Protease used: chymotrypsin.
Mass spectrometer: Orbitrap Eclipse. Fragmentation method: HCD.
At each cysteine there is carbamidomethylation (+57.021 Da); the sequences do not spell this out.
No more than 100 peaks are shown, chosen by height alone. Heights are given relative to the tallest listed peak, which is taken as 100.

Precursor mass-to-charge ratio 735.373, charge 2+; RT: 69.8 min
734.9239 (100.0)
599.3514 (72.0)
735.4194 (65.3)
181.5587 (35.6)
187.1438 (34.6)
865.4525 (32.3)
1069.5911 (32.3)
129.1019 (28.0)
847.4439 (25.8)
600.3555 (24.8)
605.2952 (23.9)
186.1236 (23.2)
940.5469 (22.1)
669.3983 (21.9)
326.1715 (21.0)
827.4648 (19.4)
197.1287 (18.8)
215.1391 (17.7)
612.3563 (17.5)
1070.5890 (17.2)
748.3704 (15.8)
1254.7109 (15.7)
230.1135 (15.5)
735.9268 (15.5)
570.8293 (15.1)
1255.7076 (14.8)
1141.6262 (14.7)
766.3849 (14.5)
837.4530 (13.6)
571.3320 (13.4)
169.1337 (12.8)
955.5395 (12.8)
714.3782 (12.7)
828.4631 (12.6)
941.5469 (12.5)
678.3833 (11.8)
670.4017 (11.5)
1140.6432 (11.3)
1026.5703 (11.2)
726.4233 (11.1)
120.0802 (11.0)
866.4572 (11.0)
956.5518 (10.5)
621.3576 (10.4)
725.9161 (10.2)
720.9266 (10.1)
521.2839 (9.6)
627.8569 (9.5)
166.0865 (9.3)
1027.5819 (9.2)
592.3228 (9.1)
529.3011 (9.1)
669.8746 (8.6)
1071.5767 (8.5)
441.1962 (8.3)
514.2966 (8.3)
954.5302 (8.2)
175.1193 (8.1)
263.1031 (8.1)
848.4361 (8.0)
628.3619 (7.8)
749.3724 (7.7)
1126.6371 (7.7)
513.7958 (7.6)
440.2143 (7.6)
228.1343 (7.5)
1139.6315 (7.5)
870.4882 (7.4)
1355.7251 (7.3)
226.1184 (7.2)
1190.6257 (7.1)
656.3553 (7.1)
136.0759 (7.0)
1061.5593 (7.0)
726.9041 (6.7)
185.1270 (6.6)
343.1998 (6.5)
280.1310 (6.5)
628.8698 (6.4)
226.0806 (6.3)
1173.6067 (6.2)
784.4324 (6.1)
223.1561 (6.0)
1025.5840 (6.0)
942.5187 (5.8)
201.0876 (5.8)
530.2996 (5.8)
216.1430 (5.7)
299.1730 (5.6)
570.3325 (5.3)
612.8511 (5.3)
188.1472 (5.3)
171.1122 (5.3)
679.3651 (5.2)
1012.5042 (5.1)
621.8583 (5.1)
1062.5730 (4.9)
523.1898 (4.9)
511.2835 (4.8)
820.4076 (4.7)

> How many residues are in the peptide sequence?
The peptide has 14 residues.

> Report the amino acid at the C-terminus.
F, that is, phenylalanine.

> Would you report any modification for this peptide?
No reportable modification.

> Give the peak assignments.
166.09 y1 +F, 280.13 y2 +N, 605.30 y5 +PVE, 521.28 b5, 592.32 b6 +A, 679.37 b7 +S, 766.38 b8 +S, 865.45 b9 +V, 1061.56 b11 +PV, 1190.63 b12 +E, 263.10 y2-NH3, 748.37 b8-H2O, 847.44 b9-H2O, 848.44 b9-NH3, 1173.61 b12-NH3, 223.16 a2, 326.17 int(PVE), 440.21 int(PVEN), 120.08 imm(F), 749.37 b8-H2O M+1, 866.46 b9 M+1

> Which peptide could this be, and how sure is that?
* HIGNVASSVPVENF, probability 99%

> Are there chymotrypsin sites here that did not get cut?
Missed cleavages: none.

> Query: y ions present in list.
y1, y2 and y5.

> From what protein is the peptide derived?
2-oxoglutarate dehydrogenase complex component E1 (OGDH, Q02218), residues 616 to 629.